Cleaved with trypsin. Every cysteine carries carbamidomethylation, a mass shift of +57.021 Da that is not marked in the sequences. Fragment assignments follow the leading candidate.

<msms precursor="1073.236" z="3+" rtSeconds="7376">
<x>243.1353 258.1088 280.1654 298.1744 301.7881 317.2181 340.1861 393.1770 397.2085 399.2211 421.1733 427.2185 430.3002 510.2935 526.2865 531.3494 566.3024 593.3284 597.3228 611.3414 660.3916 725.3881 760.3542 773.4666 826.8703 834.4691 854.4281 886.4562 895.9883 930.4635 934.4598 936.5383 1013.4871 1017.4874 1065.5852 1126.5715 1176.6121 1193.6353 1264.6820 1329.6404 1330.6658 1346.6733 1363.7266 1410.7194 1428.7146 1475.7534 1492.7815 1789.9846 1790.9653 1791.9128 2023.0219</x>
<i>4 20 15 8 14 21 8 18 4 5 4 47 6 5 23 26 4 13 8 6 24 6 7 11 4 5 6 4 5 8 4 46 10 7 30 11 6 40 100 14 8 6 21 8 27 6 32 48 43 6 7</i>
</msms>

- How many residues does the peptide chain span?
  31 amino acid residues.

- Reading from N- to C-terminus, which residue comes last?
  Lysine [K].

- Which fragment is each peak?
  317.2181,y3
430.3002,y4
531.3494,y5
660.3916,y6
773.4666,y7
936.5383,y8
1065.5852,y9
1193.6353,y10
597.3228,y10^2
1264.6820,y11
1363.7266,y12
1492.7815,y13
1789.9846,y16
258.1088,b3
421.1733,b4
760.3542,b7
930.4635,b9
1428.7146,b15
1176.6121,y10-17
1475.7534,y13-17
1013.4871,b10-18
1126.5715,b11-18
1410.7194,b15-18
393.1770,a4
243.1353,internal-IE
280.1654,internal-PSI-18
298.1744,internal-PSI
340.1861,internal-PIE
397.2085,internal-PIEG
427.2185,internal-PSIE
510.2935,internal-PIEGL
526.2865,internal-PSIEV
611.3414,internal-PIEGLT

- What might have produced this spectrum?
  AEGYPIEGLTIGAGVPSIEVAQEYIETLGLK, almost certain

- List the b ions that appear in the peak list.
  b3, b4, b7, b9 and b15.

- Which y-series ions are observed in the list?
  y3, y4, y5, y6, y7, y8, y9, y10, y11, y12, y13 and y16.

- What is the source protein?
  Fatty acid synthase subunit beta (SMACR_00840, A0A8S8ZKQ6), residues 683 to 713.

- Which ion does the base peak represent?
  m/z: 1264.6820 | Ion: y11 | Description: the last 11 residues (AQEYIETLGLK), charge 1+